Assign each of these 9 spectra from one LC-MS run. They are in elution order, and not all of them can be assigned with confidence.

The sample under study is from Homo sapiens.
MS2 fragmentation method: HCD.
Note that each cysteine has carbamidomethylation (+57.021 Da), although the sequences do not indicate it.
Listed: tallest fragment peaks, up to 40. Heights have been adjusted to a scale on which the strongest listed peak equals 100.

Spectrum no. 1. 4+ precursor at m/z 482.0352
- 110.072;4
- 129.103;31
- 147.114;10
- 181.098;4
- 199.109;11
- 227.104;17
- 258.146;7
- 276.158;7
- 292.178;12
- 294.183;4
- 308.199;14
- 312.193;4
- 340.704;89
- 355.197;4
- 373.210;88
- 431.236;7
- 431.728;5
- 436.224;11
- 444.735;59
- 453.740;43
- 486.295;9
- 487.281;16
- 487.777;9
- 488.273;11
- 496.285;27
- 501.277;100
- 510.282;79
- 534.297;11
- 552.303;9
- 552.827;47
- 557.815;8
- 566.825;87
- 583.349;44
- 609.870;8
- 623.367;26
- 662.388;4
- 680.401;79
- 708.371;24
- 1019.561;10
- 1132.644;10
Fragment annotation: 147.114 -> y1, 276.158 -> y2, 373.210 -> y3, 486.295 -> y4, 583.349 -> y5, 292.178 -> y5^2, 680.401 -> y6, 340.704 -> y6^2, 708.371 -> b6, 453.740 -> b8^2, 1019.561 -> b9, 510.282 -> b9^2, 1132.644 -> b10, 566.825 -> b10^2, 623.367 -> b11^2, 129.103 -> y1-18, 258.146 -> y2-18, 355.197 -> y3-18, 662.388 -> y6-18, 444.735 -> b8-18^2, 501.277 -> b9-18^2, 557.815 -> b10-18^2, 181.098 -> internal PT-18, 199.109 -> internal PT, 227.104 -> internal PE, 294.183 -> internal PTL-18, 308.199 -> internal IPP, 312.193 -> internal PTL, 534.297 -> internal PPLPE, 110.072 -> Imm-H
Suggested sequence: KLEEAHPTLIIPPLPEK [99%]

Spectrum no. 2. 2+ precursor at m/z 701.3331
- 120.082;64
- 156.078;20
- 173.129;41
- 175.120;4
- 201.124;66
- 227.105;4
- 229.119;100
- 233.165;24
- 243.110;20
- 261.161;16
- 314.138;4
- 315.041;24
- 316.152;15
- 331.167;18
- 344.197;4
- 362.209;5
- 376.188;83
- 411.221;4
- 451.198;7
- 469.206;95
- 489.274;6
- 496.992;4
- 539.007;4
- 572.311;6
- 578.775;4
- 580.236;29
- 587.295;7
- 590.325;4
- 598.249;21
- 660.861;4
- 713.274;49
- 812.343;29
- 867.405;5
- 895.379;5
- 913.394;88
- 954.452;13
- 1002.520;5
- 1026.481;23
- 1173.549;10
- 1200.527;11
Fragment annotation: 156.078 -> y1, 243.110 -> y2, 469.206 -> y4, 598.249 -> y5, 713.274 -> y6, 812.343 -> y7, 913.394 -> y8, 1026.481 -> y9, 1173.549 -> y10, 229.119 -> b2, 376.188 -> b3, 489.274 -> b4, 590.325 -> b5, 451.198 -> y4-18, 580.236 -> y5-18, 895.379 -> y8-18, 572.311 -> b5-18, 201.124 -> a2, 227.105 -> internal EP, 233.165 -> internal LF-28, 261.161 -> internal LF, 314.138 -> internal PES, 316.152 -> internal TVD, 344.197 -> internal FIT-18, 362.209 -> internal FIT, 120.082 -> Imm-F
Suggested sequence: DLFITVDEPESH [99%]

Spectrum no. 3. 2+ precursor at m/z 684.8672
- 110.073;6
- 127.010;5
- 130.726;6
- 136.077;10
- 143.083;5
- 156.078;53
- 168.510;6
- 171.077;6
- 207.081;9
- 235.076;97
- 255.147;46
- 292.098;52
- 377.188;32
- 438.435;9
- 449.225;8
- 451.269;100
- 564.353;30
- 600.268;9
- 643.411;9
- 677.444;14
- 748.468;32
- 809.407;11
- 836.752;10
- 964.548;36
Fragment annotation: 156.078 -> y1, 255.147 -> y2, 451.269 -> y4, 564.353 -> y5, 677.444 -> y6, 748.468 -> y7, 964.548 -> y9, 235.076 -> b2, 292.098 -> b3, 171.077 -> b2-64, 207.081 -> a2, 110.073 -> Imm-H
Suggested sequence: M[Oxidation]SGLSEALLPVVH [99%]

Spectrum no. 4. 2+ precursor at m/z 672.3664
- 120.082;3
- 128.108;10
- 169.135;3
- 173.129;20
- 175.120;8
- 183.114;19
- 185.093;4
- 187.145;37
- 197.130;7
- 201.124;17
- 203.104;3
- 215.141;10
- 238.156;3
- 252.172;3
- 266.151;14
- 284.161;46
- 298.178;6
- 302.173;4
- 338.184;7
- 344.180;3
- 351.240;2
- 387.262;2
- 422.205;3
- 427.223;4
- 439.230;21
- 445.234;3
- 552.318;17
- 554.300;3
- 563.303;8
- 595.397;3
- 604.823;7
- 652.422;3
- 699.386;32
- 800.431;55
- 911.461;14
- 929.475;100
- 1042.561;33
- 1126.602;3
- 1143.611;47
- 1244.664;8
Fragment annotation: 175.120 -> y1, 338.184 -> y2, 439.230 -> y3, 552.318 -> y4, 699.386 -> y5, 800.431 -> y6, 929.475 -> y7, 1042.561 -> y8, 1143.611 -> y9, 1244.664 -> y10, 201.124 -> b2, 302.173 -> b3, 422.205 -> y3-17, 911.461 -> y7-18, 563.303 -> y9-18^2, 183.114 -> b2-18, 284.161 -> b3-18, 173.129 -> a2, 185.093 -> internal TT-18, 187.145 -> internal TI-28, 197.130 -> internal TI-18, 203.104 -> internal TT, 215.141 -> internal TI, 445.234 -> internal TTIE, 120.082 -> Imm-F
Suggested sequence: VTTIETFITYR [99%]

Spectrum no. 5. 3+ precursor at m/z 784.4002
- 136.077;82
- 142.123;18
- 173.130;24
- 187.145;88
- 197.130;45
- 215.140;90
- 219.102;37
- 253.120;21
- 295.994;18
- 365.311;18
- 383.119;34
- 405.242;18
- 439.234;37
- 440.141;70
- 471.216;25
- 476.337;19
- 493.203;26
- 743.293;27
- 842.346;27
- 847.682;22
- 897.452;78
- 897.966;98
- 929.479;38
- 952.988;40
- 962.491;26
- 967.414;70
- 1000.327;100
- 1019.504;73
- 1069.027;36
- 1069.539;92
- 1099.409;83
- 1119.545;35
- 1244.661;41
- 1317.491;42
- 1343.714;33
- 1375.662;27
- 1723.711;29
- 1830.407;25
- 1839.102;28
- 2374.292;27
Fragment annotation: 439.234 -> y3, 929.479 -> y7, 1244.661 -> y10, 1343.714 -> y11, 897.452 -> y15^2, 1019.504 -> y17^2, 1069.027 -> y18^2, 1119.545 -> y19^2, 215.140 -> b2, 952.988 -> y16-18^2, 197.130 -> b2-18, 187.145 -> a2, 136.077 -> Imm-Y
Suggested sequence: ITVDEPESHVTTIETFITYR [90%]

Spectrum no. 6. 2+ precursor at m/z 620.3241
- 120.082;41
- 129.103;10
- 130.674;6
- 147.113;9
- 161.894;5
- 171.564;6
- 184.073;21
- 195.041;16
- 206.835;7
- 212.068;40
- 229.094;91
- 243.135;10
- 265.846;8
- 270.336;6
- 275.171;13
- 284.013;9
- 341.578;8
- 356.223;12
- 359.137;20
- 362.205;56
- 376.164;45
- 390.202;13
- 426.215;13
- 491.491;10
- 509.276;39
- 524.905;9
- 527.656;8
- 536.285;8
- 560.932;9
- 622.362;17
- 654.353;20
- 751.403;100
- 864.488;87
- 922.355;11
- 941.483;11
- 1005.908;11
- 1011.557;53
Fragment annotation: 147.113 -> y1, 275.171 -> y2, 362.205 -> y3, 509.276 -> y4, 622.362 -> y5, 751.403 -> y6, 864.488 -> y7, 1011.557 -> y8, 229.094 -> b2, 376.164 -> b3, 129.103 -> y1-18, 212.068 -> b2-17, 359.137 -> b3-17, 243.135 -> internal IE, 356.223 -> internal IEL, 390.202 -> internal FIE, 120.082 -> Imm-F
Suggested sequence: NNFIELFSQK [99%]

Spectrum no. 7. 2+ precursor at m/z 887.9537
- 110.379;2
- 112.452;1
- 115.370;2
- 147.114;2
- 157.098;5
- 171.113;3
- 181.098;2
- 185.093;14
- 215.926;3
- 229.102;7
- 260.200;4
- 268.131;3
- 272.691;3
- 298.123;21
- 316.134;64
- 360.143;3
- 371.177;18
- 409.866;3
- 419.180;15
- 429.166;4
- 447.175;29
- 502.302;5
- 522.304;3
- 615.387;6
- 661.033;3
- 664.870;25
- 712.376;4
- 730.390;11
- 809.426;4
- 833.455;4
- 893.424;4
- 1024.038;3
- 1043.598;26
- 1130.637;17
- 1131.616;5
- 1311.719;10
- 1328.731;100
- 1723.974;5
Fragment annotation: 147.114 -> y1, 260.200 -> y2, 502.302 -> y4, 615.387 -> y5, 833.455 -> y7, 1043.598 -> y9, 522.304 -> y9^2, 1130.637 -> y10, 1328.731 -> y12, 664.870 -> y12^2, 730.390 -> y13^2, 185.093 -> b2, 316.134 -> b3, 447.175 -> b4, 1311.719 -> y12-17, 298.123 -> b3-18, 429.166 -> b4-18, 157.098 -> a2, 419.180 -> a4, 229.102 -> internal PM, 360.143 -> internal PMM
Suggested sequence: SPMMPTSPLSMINQIK [99%]

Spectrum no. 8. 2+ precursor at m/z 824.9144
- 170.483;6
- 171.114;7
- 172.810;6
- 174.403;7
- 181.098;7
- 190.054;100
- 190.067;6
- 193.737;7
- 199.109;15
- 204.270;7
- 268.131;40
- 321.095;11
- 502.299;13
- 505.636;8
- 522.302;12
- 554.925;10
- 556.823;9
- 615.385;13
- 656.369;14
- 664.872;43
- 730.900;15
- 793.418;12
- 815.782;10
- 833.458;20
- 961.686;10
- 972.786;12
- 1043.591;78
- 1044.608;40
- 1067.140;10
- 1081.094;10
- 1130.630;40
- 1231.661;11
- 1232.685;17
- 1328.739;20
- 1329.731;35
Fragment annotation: 502.299 -> y4, 615.385 -> y5, 833.458 -> y7, 1043.591 -> y9, 522.302 -> y9^2, 1130.630 -> y10, 1328.739 -> y12, 664.872 -> y12^2, 190.054 -> b1, 321.095 -> b2, 171.114 -> internal PT-28, 181.098 -> internal PT-18, 199.109 -> internal PT
Suggested sequence: [Acetyl]-M[Oxidation]MPTSPLSMINQIK [95%]

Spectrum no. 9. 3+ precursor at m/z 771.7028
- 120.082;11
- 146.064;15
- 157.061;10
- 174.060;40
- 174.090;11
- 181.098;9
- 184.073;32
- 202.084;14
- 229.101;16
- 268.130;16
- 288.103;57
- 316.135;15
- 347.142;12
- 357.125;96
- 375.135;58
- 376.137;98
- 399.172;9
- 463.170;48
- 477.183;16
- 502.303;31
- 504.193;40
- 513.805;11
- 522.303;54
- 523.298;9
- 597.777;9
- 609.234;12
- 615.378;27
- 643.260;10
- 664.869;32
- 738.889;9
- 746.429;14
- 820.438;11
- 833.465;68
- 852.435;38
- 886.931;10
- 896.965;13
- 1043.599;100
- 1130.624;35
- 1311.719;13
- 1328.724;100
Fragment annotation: 502.303 -> y4, 615.378 -> y5, 746.429 -> y6, 833.465 -> y7, 1043.599 -> y9, 522.303 -> y9^2, 1130.624 -> y10, 1328.724 -> y12, 664.869 -> y12^2, 852.435 -> y15^2, 376.137 -> b3, 1311.719 -> y12-17, 820.438 -> y15-64^2, 174.090 -> internal NS-28, 184.073 -> internal NS-18, 202.084 -> internal NS, 229.101 -> internal PM, 316.135 -> internal SPM, 463.170 -> internal SPMM[Oxidation], 120.082 -> Imm-F
Suggested sequence: [Carbamyl]-MNSFSPMM[Oxidation]PTSPLSMINQIK [45%] / [Carbamyl]-MNSFSPM[Oxidation]MPTSPLSMINQIK [45%]
The fragments leave the site open.